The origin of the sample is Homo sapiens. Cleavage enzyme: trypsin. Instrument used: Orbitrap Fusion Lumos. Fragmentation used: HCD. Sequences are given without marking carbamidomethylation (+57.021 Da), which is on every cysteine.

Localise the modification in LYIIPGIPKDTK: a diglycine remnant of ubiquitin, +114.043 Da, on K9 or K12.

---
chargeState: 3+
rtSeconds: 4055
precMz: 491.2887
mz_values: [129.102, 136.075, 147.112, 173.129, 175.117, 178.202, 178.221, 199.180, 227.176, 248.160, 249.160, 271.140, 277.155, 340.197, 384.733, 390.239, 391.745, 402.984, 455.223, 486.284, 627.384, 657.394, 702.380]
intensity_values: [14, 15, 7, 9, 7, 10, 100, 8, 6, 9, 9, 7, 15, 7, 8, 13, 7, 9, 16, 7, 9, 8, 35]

Agreement with y1 at 147.112 and y2 at 248.160 is found for K9 but not for K12. The site turns out to be K9: LYIIPGIPK[+114.0429]DTK.

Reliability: very strong
Fragment matches: y5 at 702.380; int(PK[+114.0429]D) at 455.223; b2 at 277.155; imm Y at 136.075; y1-H2O at 129.102; b3 at 390.239; y2 at 248.160; a2 at 249.160; b6 at 657.394; y1 at 147.112